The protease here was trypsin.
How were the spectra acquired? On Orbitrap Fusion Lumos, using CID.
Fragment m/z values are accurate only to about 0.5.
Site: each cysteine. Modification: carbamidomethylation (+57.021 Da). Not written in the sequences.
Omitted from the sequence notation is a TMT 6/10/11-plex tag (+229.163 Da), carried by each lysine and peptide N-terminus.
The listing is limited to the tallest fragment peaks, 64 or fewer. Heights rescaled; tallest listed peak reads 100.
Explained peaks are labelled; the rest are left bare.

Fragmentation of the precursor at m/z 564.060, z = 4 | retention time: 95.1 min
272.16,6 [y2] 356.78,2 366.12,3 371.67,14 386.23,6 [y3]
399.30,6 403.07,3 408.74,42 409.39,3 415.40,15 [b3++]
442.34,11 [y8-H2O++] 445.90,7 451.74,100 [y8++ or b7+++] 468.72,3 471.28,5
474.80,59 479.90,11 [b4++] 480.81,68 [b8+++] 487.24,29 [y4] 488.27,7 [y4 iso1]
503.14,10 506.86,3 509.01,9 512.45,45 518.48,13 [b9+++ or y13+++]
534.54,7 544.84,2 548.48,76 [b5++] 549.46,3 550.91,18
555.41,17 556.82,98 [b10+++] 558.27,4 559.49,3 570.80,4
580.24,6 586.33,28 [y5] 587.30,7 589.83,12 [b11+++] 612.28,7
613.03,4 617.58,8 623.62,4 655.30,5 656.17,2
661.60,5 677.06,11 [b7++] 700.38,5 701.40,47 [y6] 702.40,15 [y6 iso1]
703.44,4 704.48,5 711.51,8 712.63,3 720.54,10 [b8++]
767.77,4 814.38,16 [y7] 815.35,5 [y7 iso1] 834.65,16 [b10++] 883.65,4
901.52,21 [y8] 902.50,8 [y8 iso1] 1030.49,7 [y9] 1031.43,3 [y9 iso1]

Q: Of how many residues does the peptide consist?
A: It has 15 residues.

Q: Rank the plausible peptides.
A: KIEEHQESLDVTNPR
Confidence in the match: confident, 99%

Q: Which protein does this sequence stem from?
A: Cytochrome P450 2C7 (Cyp2c7, P05179), residues 247 to 261; number of other genes with the same peptide: 7.